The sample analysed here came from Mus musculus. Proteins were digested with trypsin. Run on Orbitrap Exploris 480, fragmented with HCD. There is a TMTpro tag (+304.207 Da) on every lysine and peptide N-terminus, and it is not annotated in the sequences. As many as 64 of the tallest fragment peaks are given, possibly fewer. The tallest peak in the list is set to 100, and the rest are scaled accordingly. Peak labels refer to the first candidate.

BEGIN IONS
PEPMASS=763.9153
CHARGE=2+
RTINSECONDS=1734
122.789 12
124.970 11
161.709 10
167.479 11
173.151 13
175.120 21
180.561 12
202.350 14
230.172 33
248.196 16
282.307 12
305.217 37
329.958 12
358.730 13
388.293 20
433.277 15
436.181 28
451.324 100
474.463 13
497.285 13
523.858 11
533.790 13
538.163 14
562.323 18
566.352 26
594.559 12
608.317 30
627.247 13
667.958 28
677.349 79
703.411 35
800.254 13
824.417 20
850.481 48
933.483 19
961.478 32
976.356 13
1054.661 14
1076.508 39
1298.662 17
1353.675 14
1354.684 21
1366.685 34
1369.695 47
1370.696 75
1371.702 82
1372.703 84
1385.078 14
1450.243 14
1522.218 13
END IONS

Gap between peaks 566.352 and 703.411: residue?
Spacing 137.059 -> histidine (H), residue mass 137.059.

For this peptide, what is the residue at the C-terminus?
Lysine, i.e. K.

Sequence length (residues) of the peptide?
Number of residues: 7.

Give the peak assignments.
451.324 is y1 | 566.352 is y2 | 703.411 is y3 | 850.481 is y4 | 433.277 is b1 | 562.323 is b2 | 677.349 is b3 | 824.417 is b4 | 961.478 is b5 | 1076.508 is b6 | 933.483 is a5 | 305.217 is intact tag

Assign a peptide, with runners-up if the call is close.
{"QEDFHDK": "99%"}

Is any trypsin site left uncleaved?
No site was missed.

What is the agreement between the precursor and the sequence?
The error is +9.1 ppm relative to the theoretical m/z of 763.9084.